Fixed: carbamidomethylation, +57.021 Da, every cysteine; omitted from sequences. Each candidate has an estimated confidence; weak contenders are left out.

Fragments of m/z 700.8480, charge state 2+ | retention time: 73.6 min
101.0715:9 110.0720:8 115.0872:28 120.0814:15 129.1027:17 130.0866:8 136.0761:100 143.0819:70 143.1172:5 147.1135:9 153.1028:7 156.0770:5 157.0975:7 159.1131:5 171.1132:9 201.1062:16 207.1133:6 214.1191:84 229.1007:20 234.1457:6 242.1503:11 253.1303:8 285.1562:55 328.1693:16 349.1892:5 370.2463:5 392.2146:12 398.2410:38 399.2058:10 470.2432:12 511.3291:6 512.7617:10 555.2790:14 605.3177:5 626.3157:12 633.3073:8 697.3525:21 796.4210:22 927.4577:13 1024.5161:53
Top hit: (carb)-VAYPMVAAYSASK [0.99]
Mods: carbamylation on the N-terminus | Mass error: +0.6 ppm | Intensity explained: 77% | Backbone bonds with an ion: 11 of 12 | Precursor neutral mass: 1399.681 Da | Order taken from the database: S10-A11
Marked peaks: 115.09 -> a1 | 129.10 -> y1-H2O | 130.09 -> y1-NH3 | 136.08 -> immonium Y | 143.08 -> b1 | 143.12 -> int. VA-CO | 147.11 -> y1 | 171.11 -> int. VA | 201.11 -> int. PM-CO | 214.12 -> b2 | 229.10 -> int. PM | 234.15 -> y2 | 242.15 -> int. VAA | 328.17 -> int. PMV | 349.19 -> a3 | 392.21 -> y4 | 399.21 -> int. PMVA | 470.24 -> int. PMVAA | 512.76 -> y10²⁺ | 555.28 -> y5 | 626.32 -> y6 | 633.31 -> int. PMVAAY | 697.35 -> y7 | 796.42 -> y8 | 927.46 -> y9 | 1024.52 -> y10

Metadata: The sample derives from Homo sapiens. The enzyme used for digestion was trypsin. These are HCD spectra.